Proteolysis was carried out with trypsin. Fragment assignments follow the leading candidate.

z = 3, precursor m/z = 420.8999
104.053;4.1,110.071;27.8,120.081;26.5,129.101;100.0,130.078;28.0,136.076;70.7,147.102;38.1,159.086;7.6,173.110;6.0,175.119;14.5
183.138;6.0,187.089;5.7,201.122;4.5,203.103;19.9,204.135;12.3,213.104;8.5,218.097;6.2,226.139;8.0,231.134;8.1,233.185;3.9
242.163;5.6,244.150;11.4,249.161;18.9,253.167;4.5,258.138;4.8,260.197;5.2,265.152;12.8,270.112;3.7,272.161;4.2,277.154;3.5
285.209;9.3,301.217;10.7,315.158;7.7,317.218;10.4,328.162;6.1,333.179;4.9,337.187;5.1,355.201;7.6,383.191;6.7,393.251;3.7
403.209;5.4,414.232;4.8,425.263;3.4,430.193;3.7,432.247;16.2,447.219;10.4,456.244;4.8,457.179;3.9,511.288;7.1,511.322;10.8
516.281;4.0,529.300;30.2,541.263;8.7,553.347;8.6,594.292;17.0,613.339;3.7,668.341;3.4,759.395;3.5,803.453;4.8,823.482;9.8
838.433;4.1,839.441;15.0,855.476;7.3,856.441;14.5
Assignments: 129.101 is y1-H2O; 136.076 is imm. Y; 529.300 is y5; 249.161 is a2; 432.247 is y4; 856.441 is y8; 265.152 is y5 2+; 317.218 is y3; 383.191 is internal-PN[Deamidated]GI; 260.197 is y2; 456.244 is internal-KPTE; 414.232 is y4-H2O; 838.433 is y8-H2O; 277.154 is b2; 759.395 is y7
Candidate peptides:
1. YIKPTEPN[Deamidated]GIK (prob. 0.99)
Mods: deamidation on N8
Explained intensity: 40%
Cleavages seen: 7 of 10
Measured neutral mass: 1259.678 Da
Residues whose order the peaks leave open: Y1-I2, T5-E6, I10-K11